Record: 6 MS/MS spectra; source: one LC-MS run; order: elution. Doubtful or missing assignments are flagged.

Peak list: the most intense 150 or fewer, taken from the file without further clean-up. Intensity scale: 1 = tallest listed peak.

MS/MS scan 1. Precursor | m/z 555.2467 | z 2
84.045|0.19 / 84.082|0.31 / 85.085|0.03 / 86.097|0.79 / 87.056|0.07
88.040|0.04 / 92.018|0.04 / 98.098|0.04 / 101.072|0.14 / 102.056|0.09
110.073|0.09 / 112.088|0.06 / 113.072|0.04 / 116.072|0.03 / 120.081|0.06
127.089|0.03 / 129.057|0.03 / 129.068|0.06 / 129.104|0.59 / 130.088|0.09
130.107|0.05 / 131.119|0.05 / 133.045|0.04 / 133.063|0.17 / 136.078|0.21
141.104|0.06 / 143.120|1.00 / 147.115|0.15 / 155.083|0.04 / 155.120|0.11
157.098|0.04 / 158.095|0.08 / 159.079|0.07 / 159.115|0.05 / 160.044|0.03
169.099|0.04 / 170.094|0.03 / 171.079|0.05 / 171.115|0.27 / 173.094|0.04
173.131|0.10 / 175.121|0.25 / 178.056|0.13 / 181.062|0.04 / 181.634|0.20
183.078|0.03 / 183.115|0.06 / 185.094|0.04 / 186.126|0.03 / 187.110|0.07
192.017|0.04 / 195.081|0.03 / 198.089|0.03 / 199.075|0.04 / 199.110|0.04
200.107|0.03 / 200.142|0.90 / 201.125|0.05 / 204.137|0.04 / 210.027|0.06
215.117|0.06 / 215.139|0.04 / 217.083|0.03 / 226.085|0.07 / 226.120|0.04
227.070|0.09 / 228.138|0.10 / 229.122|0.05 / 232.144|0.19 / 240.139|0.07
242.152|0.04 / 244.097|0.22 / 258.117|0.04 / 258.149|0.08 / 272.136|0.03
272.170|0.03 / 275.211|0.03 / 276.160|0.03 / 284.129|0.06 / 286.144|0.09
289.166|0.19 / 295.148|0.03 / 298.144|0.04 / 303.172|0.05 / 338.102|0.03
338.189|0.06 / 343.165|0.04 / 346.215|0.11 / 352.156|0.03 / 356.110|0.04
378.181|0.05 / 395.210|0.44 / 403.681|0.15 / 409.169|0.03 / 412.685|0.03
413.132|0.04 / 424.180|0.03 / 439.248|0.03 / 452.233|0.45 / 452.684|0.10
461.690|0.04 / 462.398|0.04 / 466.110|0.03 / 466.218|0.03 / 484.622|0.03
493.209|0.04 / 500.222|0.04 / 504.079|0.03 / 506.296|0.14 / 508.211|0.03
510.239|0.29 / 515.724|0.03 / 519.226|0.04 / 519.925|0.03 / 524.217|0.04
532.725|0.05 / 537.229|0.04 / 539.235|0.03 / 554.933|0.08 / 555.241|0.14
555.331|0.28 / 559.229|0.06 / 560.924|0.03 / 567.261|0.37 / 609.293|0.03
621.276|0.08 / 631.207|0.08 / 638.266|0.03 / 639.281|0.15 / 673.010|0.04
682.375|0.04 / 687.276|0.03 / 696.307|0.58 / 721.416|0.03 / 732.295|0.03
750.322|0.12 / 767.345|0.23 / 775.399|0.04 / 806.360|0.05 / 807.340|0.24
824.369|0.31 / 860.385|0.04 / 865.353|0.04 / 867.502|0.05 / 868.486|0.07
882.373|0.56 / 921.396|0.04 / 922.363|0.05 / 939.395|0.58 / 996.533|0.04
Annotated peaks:
175.121 → y1
232.144 → y2
395.210 → y3
567.261 → y4
696.307 → y5
824.369 → y6
412.685 → y6 2+
939.395 → y7
171.115 → b2
286.144 → b3
158.095 → y1-NH3
215.117 → y2-NH3
378.181 → y3-NH3
806.360 → y6-H2O
807.340 → y6-NH3
403.681 → y6-H2O 2+
922.363 → y7-NH3
461.690 → y7-NH3 2+
143.120 → a2
258.149 → a3
201.125 → int LD-CO
229.122 → int LD
244.097 → int DQ
84.045 → immonium E-H2O
86.097 → immonium L/I
88.040 → immonium D
101.072 → immonium Q
102.056 → immonium E
112.088 → immonium R-NH3
136.078 → immonium Y
Best match: GLDQED(+57.02)YGR (confidence 40%); GLDQE(+57.02)DYGR (confidence 30%)
The site of the modification is ambiguous.
Neutral mass: 1108.479 Da

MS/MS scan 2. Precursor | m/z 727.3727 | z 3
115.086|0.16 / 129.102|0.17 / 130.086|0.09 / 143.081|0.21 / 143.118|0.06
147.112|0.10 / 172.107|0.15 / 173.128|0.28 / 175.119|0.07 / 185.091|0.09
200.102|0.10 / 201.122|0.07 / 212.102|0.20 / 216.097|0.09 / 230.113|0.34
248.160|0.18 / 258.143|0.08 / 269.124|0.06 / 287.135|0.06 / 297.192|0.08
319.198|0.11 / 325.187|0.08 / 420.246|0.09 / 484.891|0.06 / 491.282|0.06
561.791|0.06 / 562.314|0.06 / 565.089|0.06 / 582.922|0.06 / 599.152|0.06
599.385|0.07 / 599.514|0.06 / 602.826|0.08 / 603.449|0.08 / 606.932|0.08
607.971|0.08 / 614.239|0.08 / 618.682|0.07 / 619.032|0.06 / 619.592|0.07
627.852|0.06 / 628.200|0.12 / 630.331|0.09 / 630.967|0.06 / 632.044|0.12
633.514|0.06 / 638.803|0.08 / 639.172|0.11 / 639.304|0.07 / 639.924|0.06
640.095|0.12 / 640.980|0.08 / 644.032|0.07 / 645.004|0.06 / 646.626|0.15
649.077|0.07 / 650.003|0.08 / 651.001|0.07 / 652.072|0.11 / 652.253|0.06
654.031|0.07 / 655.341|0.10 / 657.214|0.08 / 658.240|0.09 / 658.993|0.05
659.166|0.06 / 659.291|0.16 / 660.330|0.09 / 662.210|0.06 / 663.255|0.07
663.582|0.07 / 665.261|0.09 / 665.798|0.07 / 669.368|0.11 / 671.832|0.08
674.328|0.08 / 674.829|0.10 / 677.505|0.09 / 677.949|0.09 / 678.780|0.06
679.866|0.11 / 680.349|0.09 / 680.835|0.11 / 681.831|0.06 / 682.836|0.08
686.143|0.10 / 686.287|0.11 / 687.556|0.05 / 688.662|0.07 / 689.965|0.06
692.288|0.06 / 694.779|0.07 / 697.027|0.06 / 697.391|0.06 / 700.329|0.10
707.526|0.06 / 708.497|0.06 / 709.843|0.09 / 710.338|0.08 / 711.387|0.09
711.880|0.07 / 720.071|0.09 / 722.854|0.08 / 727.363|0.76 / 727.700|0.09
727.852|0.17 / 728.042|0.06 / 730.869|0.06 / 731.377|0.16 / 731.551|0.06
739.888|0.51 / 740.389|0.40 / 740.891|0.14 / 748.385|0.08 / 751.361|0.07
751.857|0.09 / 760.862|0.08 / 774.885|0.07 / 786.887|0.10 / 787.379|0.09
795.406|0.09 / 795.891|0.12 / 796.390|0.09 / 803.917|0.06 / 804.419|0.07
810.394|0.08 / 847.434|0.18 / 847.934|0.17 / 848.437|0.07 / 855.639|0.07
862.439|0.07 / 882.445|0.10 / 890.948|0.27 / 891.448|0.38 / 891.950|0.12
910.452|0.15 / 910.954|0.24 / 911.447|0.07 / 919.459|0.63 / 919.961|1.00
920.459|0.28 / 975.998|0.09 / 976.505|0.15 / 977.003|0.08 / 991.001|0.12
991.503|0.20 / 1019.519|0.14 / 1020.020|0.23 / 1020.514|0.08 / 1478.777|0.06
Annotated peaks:
147.112 → y1
248.160 → y2
319.198 → y3
420.246 → y4
491.282 → y5
562.314 → y6
748.385 → y8
1478.777 → y14
739.888 → y14 2+
803.917 → y15 2+
847.434 → y16 2+
890.948 → y17 2+
919.459 → y18 2+
975.998 → y19 2+
651.001 → y19 3+
1019.519 → y20 2+
143.081 → b2
230.113 → b3
129.102 → y1-H2O
130.086 → y1-NH3
674.328 → y7-NH3
731.377 → y14-NH3 2+
795.406 → y15-NH3 2+
882.445 → y17-NH3 2+
910.452 → y18-H2O 2+
910.954 → y18-NH3 2+
212.102 → b3-H2O
325.187 → b4-H2O
115.086 → a2
258.143 → int SLG
740.389 → y14 2+ iso1
740.891 → y14 2+ iso2
804.419 → y15 2+ iso1
847.934 → y16 2+ iso1
848.437 → y16 2+ iso2
891.448 → y17 2+ iso1
891.950 → y17 2+ iso2
911.447 → y18-NH3 2+ iso1
919.961 → y18 2+ iso1
920.459 → y18 2+ iso2
976.505 → y19 2+ iso1
977.003 → y19 2+ iso2
1020.020 → y20 2+ iso1
1020.514 → y20 2+ iso2
Best match: AASLGSSQPSRPH(+57.02)VGEAATATK (confidence 55%); AASLGSSQPSRPHVGE(+57.02)AATATK (confidence 10%)
The site of the modification is ambiguous.
Neutral mass: 2179.096 Da

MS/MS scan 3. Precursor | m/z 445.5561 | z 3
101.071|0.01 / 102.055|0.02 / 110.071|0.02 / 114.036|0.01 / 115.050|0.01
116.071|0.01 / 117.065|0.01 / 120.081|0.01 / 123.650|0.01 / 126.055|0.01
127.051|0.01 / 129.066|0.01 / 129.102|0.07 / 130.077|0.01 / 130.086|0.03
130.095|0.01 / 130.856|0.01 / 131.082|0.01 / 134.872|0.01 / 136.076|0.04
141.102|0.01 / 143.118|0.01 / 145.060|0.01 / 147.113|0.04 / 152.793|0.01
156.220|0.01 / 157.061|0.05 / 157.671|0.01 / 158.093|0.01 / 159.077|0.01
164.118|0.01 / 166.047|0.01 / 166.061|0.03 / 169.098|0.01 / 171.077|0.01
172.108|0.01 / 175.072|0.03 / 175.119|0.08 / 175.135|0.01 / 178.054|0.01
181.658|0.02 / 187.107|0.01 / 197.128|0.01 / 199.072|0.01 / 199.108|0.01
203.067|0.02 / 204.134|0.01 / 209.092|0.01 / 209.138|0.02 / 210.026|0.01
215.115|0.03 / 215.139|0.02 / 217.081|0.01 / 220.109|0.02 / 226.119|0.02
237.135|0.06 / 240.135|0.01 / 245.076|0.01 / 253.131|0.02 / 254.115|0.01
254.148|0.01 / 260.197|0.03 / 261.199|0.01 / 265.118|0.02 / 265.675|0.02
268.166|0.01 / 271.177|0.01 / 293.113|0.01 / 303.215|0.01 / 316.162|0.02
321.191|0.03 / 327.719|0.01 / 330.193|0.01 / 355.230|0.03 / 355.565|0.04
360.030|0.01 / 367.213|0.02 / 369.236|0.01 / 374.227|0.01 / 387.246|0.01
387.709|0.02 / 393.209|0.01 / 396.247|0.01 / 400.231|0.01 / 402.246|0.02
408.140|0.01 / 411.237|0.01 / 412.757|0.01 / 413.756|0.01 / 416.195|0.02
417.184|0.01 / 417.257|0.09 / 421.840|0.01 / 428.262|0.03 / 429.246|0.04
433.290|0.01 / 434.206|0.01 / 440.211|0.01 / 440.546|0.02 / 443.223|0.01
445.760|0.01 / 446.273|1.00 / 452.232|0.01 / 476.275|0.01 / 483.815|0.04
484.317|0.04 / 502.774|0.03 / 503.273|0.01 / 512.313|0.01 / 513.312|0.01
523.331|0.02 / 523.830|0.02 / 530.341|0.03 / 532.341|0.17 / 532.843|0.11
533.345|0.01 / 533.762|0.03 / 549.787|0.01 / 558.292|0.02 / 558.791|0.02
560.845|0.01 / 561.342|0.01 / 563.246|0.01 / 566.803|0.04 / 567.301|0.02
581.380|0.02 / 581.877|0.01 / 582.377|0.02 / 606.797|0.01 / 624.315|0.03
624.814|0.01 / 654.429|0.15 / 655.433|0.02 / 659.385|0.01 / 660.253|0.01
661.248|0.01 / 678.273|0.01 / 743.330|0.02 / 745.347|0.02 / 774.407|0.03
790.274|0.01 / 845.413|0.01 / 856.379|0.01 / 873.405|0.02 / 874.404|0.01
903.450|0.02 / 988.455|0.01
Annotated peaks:
147.113 → y1
260.197 → y2
476.275 → y4
502.774 → y8 2+
566.803 → y9 2+
624.315 → y10 2+
203.067 → b2
129.102 → y1-H2O
130.086 → y1-NH3
558.292 → y9-NH3 2+
175.072 → a2
101.071 → immonium Q
102.055 → immonium E
261.199 → y2 iso1
503.273 → y8 2+ iso1
558.791 → y9-NH3 2+ iso1
567.301 → y9 2+ iso1
624.814 → y10 2+ iso1
Best match: SDQSRLD(+57.02)SELK (confidence 35%)
Neutral mass: 1333.646 Da

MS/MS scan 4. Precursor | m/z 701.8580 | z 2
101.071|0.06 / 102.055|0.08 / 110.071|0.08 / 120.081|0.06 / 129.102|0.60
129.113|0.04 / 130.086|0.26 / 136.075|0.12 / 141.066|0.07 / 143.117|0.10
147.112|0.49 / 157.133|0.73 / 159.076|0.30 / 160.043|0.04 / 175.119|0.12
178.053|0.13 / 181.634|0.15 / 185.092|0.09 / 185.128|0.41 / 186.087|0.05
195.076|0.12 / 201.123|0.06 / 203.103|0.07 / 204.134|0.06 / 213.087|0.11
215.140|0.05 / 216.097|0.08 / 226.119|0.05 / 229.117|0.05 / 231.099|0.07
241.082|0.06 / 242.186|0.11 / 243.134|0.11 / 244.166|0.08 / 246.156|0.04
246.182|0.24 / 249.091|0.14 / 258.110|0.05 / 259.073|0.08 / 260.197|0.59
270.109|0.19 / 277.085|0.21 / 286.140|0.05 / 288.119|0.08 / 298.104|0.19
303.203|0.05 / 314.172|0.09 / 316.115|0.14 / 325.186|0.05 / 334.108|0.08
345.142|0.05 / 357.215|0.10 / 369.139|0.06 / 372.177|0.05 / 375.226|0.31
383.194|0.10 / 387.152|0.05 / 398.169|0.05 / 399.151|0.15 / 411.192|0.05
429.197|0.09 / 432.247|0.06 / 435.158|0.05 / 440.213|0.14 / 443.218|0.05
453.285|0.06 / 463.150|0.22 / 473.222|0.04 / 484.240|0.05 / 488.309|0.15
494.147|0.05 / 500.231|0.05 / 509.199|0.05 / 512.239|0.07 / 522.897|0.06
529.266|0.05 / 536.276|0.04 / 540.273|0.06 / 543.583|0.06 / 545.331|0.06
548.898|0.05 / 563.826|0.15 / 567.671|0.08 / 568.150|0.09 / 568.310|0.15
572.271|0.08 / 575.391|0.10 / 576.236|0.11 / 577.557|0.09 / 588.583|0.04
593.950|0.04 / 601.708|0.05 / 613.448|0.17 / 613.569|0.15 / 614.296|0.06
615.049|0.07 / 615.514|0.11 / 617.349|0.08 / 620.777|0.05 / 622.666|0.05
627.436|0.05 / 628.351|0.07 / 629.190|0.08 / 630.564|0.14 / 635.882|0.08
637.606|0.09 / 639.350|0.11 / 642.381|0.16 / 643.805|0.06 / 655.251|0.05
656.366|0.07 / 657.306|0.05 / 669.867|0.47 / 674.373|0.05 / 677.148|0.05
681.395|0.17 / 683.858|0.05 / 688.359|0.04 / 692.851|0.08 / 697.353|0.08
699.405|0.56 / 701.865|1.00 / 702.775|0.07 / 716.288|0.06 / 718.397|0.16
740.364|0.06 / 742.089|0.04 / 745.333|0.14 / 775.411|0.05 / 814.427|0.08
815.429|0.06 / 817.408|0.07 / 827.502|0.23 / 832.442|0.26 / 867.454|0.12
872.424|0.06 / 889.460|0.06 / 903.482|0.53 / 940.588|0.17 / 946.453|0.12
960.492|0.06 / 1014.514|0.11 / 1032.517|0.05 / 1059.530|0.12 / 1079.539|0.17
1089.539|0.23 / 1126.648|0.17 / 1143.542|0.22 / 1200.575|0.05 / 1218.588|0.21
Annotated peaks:
147.112 → y1
246.182 → y2
375.226 → y3
488.309 → y4
617.349 → y5
718.397 → y6
832.442 → y7
903.482 → y8
1089.539 → y9
1218.588 → y10
185.128 → b2
314.172 → b3
500.231 → b4
129.102 → y1-H2O
130.086 → y1-NH3
357.215 → y3-H2O
814.427 → y7-H2O
536.276 → y9-H2O 2+
1200.575 → y10-H2O
157.133 → a2
692.851 → prec-H2O 2+
345.142 → int NTE
369.139 → int EE(+57.02)A-H2O
372.177 → int ELE
387.152 → int EE(+57.02)A
429.197 → int LEE(+57.02)
473.222 → int TELE
102.055 → immonium E
815.429 → y7-H2O iso1
Best match: ALEE(+57.02)ANTELEVK (confidence 75%)
Neutral mass: 1401.701 Da

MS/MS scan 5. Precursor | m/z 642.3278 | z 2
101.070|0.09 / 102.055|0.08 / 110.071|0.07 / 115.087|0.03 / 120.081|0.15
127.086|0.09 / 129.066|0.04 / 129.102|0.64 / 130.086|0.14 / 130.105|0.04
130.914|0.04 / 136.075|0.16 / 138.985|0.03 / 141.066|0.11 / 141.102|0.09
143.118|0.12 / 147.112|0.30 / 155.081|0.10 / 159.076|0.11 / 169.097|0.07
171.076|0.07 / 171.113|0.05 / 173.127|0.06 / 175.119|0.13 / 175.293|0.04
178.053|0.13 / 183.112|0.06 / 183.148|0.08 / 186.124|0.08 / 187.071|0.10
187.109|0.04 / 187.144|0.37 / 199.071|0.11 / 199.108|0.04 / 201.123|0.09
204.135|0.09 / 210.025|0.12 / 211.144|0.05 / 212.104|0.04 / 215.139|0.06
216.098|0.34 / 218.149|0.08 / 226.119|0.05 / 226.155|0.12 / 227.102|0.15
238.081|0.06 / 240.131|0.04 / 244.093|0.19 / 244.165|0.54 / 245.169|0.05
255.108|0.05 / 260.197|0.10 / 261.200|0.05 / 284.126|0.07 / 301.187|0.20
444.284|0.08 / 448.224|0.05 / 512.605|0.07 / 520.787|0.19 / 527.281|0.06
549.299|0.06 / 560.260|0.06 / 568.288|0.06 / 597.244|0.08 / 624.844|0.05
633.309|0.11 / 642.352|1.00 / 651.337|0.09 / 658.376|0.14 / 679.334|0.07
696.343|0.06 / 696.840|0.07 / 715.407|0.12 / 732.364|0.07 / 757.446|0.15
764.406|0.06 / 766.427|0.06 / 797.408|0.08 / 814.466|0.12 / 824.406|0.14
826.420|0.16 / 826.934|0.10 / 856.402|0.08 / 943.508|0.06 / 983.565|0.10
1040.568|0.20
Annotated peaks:
147.112 → y1
244.165 → y2
444.284 → y4
658.376 → y6
757.446 → y7
943.508 → y8
1040.568 → y9
520.787 → y9 2+
549.299 → y10 2+
187.071 → b2
244.093 → b3
129.102 → y1-H2O
130.086 → y1-NH3
226.155 → y2-H2O
159.076 → a2
216.098 → a3
284.126 → int EGP
102.055 → immonium E
130.105 → y1-H2O iso1
245.169 → y2 iso1
Best match: GEGPE(+57.02)VDVSLPK (confidence 60%); GEGPEVD(+57.02)VSLPK (confidence 15%)
The site of the modification is ambiguous.
Neutral mass: 1282.641 Da

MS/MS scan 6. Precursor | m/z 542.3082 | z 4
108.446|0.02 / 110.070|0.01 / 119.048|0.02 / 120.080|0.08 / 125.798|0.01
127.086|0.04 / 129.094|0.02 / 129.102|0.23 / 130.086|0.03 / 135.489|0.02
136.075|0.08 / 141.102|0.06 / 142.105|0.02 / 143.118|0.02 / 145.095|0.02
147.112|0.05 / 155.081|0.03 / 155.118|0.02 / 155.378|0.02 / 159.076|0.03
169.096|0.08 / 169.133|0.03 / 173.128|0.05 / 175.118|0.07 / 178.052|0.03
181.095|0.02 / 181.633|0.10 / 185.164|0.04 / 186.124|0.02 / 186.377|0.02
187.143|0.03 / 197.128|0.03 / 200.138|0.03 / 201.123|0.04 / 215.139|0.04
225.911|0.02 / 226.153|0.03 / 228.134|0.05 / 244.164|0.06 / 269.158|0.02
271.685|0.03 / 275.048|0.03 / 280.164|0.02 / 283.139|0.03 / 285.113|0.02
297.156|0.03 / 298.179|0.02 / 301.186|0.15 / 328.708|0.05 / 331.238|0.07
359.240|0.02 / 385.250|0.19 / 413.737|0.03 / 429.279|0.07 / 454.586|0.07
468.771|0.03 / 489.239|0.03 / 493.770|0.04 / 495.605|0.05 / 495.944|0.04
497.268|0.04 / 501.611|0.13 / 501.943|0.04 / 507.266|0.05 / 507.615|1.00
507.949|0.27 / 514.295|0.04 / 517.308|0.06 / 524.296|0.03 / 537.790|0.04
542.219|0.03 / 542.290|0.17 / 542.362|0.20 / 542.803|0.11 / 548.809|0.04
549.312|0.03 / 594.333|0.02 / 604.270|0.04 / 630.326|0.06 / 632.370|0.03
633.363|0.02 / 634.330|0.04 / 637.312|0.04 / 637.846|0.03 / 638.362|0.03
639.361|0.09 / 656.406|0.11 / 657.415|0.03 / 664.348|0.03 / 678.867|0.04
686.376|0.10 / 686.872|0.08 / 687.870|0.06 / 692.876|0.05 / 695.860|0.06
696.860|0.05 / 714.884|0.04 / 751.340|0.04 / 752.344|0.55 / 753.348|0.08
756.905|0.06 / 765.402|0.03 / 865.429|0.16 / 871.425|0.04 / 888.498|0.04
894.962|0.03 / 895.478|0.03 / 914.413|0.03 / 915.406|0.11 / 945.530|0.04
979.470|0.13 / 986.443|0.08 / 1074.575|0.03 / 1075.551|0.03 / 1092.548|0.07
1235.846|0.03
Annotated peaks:
147.112 → y1
145.095 → y4 3+
888.498 → y8
945.530 → y9
1074.575 → y10
537.790 → y10 2+
594.333 → y11 2+
637.846 → y12 2+
686.376 → y13 2+
714.884 → y14 2+
765.402 → y15 2+
129.102 → y1-H2O
130.086 → y1-NH3
756.905 → y15-NH3 2+
141.102 → b3-H2O 2+
686.872 → y13 2+ iso1
Best match: LKGPQITGPSLEGD(+57.02)LGLKGTK (confidence 25%); LKGPQITGPSLEGDLGLK(+57.02)GTK (confidence 10%)
The site of the modification is ambiguous.
Neutral mass: 2165.204 Da

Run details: Sample organism: Mus musculus. Sample conditions: material: keratinocytes; genotype: Cre-inducible TurboID-MAP3K1 transgenic. Proteins were subjected to digestion with trypsin. Fragment spectra were generated by HCD and measured on Orbitrap Eclipse.